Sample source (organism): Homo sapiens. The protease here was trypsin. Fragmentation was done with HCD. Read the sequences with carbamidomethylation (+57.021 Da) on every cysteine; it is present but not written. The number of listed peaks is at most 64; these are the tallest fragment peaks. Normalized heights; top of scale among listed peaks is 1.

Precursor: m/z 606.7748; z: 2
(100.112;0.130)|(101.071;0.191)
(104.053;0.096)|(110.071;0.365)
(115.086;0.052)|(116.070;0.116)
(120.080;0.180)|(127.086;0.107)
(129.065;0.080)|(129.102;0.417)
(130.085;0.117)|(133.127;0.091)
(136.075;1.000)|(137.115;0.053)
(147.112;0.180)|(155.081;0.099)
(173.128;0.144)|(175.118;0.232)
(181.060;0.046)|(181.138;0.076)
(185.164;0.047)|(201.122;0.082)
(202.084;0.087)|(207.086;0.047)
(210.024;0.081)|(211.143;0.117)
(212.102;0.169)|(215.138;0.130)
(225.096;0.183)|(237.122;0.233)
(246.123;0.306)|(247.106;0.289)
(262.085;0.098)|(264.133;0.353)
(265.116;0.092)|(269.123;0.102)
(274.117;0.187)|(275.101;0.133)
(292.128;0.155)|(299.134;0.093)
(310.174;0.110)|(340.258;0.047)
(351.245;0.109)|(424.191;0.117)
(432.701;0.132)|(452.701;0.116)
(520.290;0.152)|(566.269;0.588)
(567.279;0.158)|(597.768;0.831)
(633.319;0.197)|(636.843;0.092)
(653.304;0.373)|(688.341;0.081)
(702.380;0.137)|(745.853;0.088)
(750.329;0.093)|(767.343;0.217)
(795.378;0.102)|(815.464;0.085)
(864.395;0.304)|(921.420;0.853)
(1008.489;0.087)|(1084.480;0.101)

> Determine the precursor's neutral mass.
1211.535 Da, obtained as 2 × (m/z − 1.00728).

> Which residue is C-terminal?
Arginine, R.

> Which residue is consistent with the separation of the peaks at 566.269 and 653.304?
Here the gap is 87.035, a match for serine (S) with its residue mass of 87.032.

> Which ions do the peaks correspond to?
m/z 101.071: a1
m/z 104.053: imm. M
m/z 127.086: int. GP-CO
m/z 136.075: imm. Y
m/z 155.081: int. GP
m/z 175.118: y1
m/z 212.102: int. PN
m/z 264.133: a2
m/z 269.123: int. GPN
m/z 274.117: b2-H2O
m/z 275.101: b2-NH3
m/z 292.128: b2
m/z 299.134: int. PNS
m/z 424.191: y7-NH3²⁺
m/z 432.701: y7²⁺
m/z 452.701: y8-NH3²⁺
m/z 566.269: y4
m/z 597.768: prec-H2O²⁺
m/z 653.304: y5
m/z 750.329: y6-NH3
m/z 767.343: y6
m/z 864.395: y7
m/z 921.420: y8
m/z 1084.480: y9

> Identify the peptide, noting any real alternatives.
* QYGPNSPYMR, 99%

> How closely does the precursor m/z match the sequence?
The theoretical value, m/z 606.7769, yields a relative error of -3.5 ppm.